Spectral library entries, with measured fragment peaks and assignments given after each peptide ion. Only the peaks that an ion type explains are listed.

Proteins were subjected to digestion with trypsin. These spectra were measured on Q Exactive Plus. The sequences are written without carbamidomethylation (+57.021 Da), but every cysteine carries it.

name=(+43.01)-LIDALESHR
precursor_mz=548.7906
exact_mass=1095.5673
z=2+
│ Product m/z │ INTENSITY │ assignment │
│ 84.045 │ 3 │ immonium E-H2O │
│ 86.097 │ 100 │ immonium L/I │
│ 110.072 │ 15 │ immonium H │
│ 129.102 │ 45 │ a1 │
│ 157.097 │ 48 │ b1 │
│ 175.119 │ 23 │ y1 │
│ 201.123 │ 3 │ internal ID-CO │
│ 229.118 │ 8 │ internal ID │
│ 270.182 │ 4 │ b2 │
│ 312.179 │ 3 │ y2 │
│ 399.208 │ 16 │ y3 │
│ 456.245 │ 3 │ b4 │
│ 510.236 │ 3 │ y4-H2O │
│ 528.254 │ 24 │ y4 │
│ 641.334 │ 26 │ y5 │
│ 712.372 │ 43 │ y6 │
│ 827.399 │ 81 │ y7 │
│ 940.492 │ 21 │ y8 │
Assignment confidence: 90%

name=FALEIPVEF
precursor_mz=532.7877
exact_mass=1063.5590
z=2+
│ Product m/z │ INTENSITY │ assignment │
│ 84.045 │ 15 │ immonium E-H2O │
│ 86.097 │ 43 │ immonium L/I │
│ 102.055 │ 24 │ immonium E │
│ 120.081 │ 100 │ immonium F │
│ 166.086 │ 76 │ y1 │
│ 169.133 │ 28 │ internal PV-CO │
│ 185.129 │ 8 │ internal AL │
│ 191.117 │ 10 │ a2 │
│ 197.128 │ 25 │ internal PV │
│ 215.139 │ 9 │ internal LE-CO │
│ 219.112 │ 24 │ b2 │
│ 229.117 │ 3 │ internal VE │
│ 243.134 │ 17 │ internal LE │
│ 277.118 │ 59 │ y2-H2O │
│ 295.127 │ 4 │ y2 │
│ 314.171 │ 10 │ internal ALE │
│ 326.170 │ 21 │ internal PVE │
│ 332.196 │ 21 │ b3 │
│ 356.216 │ 4 │ internal LEI │
│ 433.247 │ 3 │ a4 │
│ 443.227 │ 3 │ b4-H2O │
│ 461.238 │ 33 │ b4 │
│ 491.249 │ 10 │ y4 │
│ 546.326 │ 5 │ a5 │
│ 574.323 │ 12 │ b5 │
│ 671.379 │ 3 │ b6 │
Assignment confidence: 99%

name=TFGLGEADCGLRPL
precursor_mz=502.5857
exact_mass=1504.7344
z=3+
│ Product m/z │ INTENSITY │ assignment │
│ 120.081 │ 65 │ immonium F │
│ 133.043 │ 15 │ immonium C(cam) │
│ 187.071 │ 16 │ internal GE │
│ 221.128 │ 43 │ a2 │
│ 229.155 │ 35 │ y2 │
│ 249.121 │ 15 │ b2 │
│ 306.146 │ 35 │ b3 │
│ 385.254 │ 18 │ y3 │
│ 498.338 │ 28 │ y4 │
│ 555.361 │ 100 │ y5 │
│ 715.388 │ 50 │ y6 │
│ 830.419 │ 19 │ y7 │
Assignment confidence: 99%